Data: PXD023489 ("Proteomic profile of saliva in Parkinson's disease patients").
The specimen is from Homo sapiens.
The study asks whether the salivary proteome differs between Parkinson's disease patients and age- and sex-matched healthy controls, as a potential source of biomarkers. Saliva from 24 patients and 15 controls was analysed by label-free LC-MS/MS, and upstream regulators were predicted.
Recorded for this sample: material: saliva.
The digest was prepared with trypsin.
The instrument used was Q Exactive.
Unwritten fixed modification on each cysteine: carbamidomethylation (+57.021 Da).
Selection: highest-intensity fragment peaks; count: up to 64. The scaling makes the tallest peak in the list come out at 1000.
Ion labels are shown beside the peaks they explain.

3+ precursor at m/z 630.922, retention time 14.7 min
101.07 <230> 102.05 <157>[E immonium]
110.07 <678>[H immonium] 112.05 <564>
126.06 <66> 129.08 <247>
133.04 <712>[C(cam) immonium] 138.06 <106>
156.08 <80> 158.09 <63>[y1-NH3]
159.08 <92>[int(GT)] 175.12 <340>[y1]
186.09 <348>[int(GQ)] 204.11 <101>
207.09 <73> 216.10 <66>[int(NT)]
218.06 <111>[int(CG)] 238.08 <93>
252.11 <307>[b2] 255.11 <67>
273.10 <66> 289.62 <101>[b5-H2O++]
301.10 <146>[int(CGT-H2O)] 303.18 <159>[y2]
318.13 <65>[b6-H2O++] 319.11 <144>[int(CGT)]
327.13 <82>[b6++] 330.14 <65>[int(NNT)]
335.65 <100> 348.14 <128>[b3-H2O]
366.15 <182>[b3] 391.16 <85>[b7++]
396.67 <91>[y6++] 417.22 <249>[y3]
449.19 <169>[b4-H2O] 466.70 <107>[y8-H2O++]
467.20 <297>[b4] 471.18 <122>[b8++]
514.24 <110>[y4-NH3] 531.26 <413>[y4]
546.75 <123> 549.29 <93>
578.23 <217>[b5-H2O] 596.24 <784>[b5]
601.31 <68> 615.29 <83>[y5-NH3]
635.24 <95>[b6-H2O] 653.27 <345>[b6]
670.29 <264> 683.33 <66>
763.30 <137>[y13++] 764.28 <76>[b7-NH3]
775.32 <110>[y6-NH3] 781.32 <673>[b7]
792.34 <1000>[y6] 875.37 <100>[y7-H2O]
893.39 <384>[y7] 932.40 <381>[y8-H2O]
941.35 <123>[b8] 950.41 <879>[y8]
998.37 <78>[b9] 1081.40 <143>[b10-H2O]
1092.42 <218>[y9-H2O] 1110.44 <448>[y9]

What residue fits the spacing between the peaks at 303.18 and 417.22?
The interval measures 114.04 and matches asparagine (N), residue mass 114.04.

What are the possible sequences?
HNNTEGQCGTCTNNQR (99%)

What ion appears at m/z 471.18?
The ion b8++ gives the peak at m/z 471.18; it corresponds to the first 8 residues (HNNTEGQC), charge 2+.

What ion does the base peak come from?
mz=792.34; ion=y6; description=the last 6 residues (CTNNQR), charge 1+

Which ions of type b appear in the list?
b2, b3, b4, b5, b6, b7, b8 and b9.

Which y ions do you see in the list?
y1, y2, y3, y4, y6, y7, y8, y9 and y13.